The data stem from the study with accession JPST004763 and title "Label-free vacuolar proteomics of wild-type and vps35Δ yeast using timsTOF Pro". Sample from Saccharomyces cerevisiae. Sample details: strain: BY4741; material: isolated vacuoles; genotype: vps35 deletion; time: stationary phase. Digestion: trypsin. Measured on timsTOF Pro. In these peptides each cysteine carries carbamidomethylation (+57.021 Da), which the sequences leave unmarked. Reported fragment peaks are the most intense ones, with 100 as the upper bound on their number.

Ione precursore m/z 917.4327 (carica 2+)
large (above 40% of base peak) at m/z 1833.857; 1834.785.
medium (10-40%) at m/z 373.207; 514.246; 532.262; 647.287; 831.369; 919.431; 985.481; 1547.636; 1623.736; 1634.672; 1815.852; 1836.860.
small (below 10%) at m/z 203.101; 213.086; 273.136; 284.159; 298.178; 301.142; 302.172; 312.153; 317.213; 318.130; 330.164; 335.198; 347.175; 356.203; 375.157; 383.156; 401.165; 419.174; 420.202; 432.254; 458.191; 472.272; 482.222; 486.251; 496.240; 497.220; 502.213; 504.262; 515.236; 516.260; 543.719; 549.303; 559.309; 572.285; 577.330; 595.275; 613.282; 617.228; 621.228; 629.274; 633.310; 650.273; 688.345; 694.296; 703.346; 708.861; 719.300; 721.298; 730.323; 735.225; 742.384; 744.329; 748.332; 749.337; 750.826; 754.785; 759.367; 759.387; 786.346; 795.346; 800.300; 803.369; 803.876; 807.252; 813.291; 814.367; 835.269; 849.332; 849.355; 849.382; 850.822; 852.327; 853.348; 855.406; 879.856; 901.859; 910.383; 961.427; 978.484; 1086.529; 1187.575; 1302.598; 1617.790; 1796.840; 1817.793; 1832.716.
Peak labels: {"int SVP": 284.159, "int TLD-H2O": 312.153, "b(3)": 318.130, "int TLD": 330.164, "y(3)": 373.207, "b(4)-H2O": 401.165, "b(4)": 419.174, "y(4)": 472.272, "a(5)": 504.262, "b(5)-H2O": 514.246, "b(5)": 532.262, "y(5)": 559.309, "int PEAESV": 613.282, "b(6)-H2O": 629.274, "b(6)": 647.287, "y(6)": 688.345, "b(7)-H2O": 730.323, "b(7)": 748.332, "y(7)": 759.387, "b(8)-H2O": 831.369, "b(8)": 849.382, "y(9)": 985.481, "y(10)": 1086.529, "y(11)": 1187.575, "y(12)": 1302.598, "y(15)": 1617.790, "parent": 1833.857}
Potential peptides:
1) SETTLDTTPEAESVPEK (very high)
Modified residues: none
Error: -1.0 ppm
Bonds covered: 12 of 16
From protein: Coatomer subunit gamma (SEC21, P32074)
Protein positions: 631-647
Species: Saccharomyces cerevisiae